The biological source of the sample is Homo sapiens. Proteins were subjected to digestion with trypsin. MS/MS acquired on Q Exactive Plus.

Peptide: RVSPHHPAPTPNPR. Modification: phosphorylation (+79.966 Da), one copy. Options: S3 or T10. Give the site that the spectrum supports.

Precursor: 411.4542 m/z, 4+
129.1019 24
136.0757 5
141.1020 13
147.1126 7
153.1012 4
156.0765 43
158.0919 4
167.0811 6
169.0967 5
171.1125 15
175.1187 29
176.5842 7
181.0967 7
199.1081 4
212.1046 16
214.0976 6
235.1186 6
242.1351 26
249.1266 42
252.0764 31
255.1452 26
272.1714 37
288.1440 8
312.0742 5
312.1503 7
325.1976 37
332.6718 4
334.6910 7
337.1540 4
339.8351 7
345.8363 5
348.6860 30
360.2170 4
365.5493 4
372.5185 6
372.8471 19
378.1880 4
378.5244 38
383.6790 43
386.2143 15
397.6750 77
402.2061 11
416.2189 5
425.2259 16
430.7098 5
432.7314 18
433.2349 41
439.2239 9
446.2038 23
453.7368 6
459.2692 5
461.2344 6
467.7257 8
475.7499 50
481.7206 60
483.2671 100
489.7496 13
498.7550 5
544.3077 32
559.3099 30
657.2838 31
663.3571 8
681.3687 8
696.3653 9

b6(2+) at 397.6750, b8(2+) at 481.7206 and b5 at 657.2838: consistent with S3, not with T10. The peptide is RVS(+79.97)PHHPAPTPNPR; the site is S3.

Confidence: 0.99
Assignments:
ion	m/z
int(PA-CO)	141.1020
y1-NH3	158.0919
int(PA)	169.0967
int(PT-CO)	171.1125
y1	175.1187
int(PT-H2O)	181.0967
int(PT)	199.1081
int(PN)	212.1046
int(PH)	235.1186
y4(2+)	242.1351
y2-NH3	255.1452
y2	272.1714
b3-H3PO4	325.1976
y6-NH3(2+)	332.6718
b6-H3PO4(2+)	348.6860
y3	386.2143
b6(2+)	397.6750
y8(2+)	425.2259
b8-H3PO4(2+)	432.7314
b7(2+)	446.2038
b8(2+)	481.7206
y4	483.2671
b5-H3PO4	559.3099
b5	657.2838
y6-H2O	663.3571
y6	681.3687
b6-H3PO4	696.3653